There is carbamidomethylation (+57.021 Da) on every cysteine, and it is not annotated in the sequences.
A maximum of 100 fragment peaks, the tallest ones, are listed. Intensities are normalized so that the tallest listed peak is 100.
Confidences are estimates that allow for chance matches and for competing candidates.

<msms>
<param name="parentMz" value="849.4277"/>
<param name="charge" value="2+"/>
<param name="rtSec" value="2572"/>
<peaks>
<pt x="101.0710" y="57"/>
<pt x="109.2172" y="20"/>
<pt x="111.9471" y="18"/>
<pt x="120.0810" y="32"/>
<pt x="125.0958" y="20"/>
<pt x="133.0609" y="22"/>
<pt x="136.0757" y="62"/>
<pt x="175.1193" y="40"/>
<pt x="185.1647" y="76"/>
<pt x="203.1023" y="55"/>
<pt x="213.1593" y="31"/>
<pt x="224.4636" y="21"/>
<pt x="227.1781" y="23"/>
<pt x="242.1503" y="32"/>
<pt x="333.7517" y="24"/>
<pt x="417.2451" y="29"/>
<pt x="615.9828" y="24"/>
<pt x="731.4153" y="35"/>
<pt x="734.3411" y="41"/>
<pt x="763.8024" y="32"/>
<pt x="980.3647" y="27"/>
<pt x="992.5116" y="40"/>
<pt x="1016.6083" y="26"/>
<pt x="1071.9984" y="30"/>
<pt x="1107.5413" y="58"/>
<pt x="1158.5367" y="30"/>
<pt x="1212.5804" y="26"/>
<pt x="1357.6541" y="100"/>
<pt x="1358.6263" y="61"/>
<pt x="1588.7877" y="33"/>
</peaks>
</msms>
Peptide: LVQSYDNFSNIIER - very strong
Modified residues: none
Precursor mass error: -0.7 ppm
Share of listed intensity explained: 53%
Bond coverage: 7 of 13
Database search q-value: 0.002
Observed mass: 1696.841 Da
Matched peaks: {"Q immonium": 101.0710, "F immonium": 120.0810, "Y immonium": 136.0757, "y(1)": 175.1193, "a(2)": 185.1647, "b(2)": 213.1593, "y(3)": 417.2451, "y(6)": 731.4153, "y(12)-H2O²⁺": 734.3411, "y(8)": 992.5116, "y(9)": 1107.5413, "y(11)": 1357.6541}

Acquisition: Proteolytic enzyme: trypsin. Peptides were fragmented with HCD and the spectra were recorded on Q Exactive HF.